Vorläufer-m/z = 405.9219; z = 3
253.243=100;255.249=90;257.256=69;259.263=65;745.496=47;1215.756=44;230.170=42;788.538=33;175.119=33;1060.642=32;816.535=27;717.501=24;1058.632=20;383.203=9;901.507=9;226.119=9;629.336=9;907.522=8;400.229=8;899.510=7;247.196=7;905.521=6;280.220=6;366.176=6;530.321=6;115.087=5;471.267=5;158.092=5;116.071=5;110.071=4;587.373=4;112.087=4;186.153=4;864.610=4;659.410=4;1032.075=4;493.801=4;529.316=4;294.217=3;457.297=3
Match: [+229.1629]-K[+229.1629]ASAPQR (prob. 0.90)
Monoisotopic mass: 1214.7501 Da
From protein: E3 ubiquitin-protein ligase rglg2 (KIW84_012113, A0A9D5GW78)
Position in protein: 358-364
Measured neutral mass: 1214.744 Da
What each peak is: 745.50 = b(3); 1215.76 = precursor; 230.17 = intact tag; 788.54 = a(4); 175.12 = y(1); 816.54 = b(4); 717.50 = a(3); 383.20 = y(3)-17; 629.34 = y(6); 400.23 = y(3); 471.27 = y(4); 158.09 = y(1)-17; 112.09 = R-17 immonium; 294.22 = b(1)^2+; 457.30 = b(5)^2+

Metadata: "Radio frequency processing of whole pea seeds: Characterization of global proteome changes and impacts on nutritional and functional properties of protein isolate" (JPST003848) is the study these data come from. organism=Lathyrus oleraceus subsp. oleraceus. The sample: material: seed protein isolate. Peptides were produced with trypsin as the protease. Mass spectrometer used: Q Exactive.